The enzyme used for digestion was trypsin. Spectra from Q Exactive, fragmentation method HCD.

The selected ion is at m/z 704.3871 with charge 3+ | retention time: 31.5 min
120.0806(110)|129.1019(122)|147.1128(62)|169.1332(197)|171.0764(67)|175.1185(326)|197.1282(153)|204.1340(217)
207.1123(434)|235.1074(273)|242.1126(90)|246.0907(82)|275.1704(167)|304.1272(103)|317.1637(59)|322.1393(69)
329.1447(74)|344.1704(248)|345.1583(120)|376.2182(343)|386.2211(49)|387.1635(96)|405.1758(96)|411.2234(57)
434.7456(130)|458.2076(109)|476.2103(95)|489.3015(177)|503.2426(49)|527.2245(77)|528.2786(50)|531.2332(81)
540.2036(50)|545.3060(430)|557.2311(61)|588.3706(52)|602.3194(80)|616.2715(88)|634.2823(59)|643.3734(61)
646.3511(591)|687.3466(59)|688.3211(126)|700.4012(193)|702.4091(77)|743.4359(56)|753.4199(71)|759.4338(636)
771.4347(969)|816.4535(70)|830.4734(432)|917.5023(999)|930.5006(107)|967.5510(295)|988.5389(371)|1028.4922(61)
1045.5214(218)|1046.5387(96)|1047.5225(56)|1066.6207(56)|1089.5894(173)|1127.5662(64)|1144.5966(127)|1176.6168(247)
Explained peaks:
  147.11 y1 +K
  204.13 y2 +G
  275.17 y3 +A
  376.22 y4 +T
  489.30 y5 +I
  588.37 y6 +V
  702.41 y7 +N
  816.45 y8 +N
  930.50 y9 +N
  1045.52 y10 +D
  1144.60 y11 +V
  643.37 b7
  700.40 b8 +G
  771.43 b9 +A
  386.22 b9 2+
  434.75 b10 2+ +P
  967.55 b11 +V
  1066.62 b12 +V
  129.10 y1-H2O
  1028.49 y10-NH3
  1127.57 y11-NH3
  753.42 b9-H2O
  743.44 a9
  329.14 int(VDN)
  411.22 int(PVVD)
Possible sequences:
* KGLTTAAGAPVVDNNNVITAGK [0.99]
Molecular formula: C90H155N27O31 | Monoisotopic mass: 2110.1382 Da | Precursor error: +0.6 ppm | Share of listed intensity explained: 34% | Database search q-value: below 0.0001 | Observed mass: 2110.139 Da | Stretches of unproven order: K1-A7